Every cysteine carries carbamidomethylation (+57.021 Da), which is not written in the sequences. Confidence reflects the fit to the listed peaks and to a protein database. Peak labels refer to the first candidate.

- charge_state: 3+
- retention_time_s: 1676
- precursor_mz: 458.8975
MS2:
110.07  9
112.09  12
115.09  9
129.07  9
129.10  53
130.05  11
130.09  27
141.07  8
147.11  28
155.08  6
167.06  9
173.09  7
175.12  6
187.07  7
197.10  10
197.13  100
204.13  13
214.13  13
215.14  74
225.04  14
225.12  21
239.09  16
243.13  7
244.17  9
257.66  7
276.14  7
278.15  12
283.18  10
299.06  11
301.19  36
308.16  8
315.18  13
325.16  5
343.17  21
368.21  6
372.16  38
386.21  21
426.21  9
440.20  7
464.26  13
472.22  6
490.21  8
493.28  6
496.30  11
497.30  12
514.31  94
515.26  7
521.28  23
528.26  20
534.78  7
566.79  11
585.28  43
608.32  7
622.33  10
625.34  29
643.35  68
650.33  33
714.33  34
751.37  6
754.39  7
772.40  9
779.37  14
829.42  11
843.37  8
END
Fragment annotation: 147.11 y1; 204.13 y2; 301.19 y3; 514.31 y5; 257.66 y5(2+); 643.35 y6; 772.40 y7; 829.42 y8; 566.79 y10(2+); 243.13 b2; 129.10 y1-18; 130.09 y1-17; 283.18 y3-18; 625.34 y6-18; 754.39 y7-18; 534.78 y10-64(2+); 225.12 b2-18; 372.16 b3-18; 528.26 b4-18; 585.28 b5-18; 714.33 b6-18; 843.37 b7-18; 215.14 a2; 155.08 int. PG; 187.07 int. GE; 214.13 int. RG; 325.16 int. RGE-18; 343.17 int. RGE; 368.21 int. GRPG; 472.22 int. RGEE; 490.21 int. M(ox)RGE; 112.09 imm. R-17
Candidate: ELM(ox)RGEEGRPGK, probability 0.99
Modified residues: oxidation on M3
Elemental formula: C55H95N19O20S
Theoretical neutral mass: 1373.6721 Da
Matched intensity: 62%
Protein's organism: Homo sapiens
Neutral mass: 1373.671 Da
Residues the ladder does not order: E1-L2, M3-R4, G8-R9

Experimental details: Organism: Homo sapiens. Sample details: strain: HEK293T; material: cells; method: Q Exactive, data-dependent MS/MS. The protease here was trypsin. Precursors were fragmented using HCD.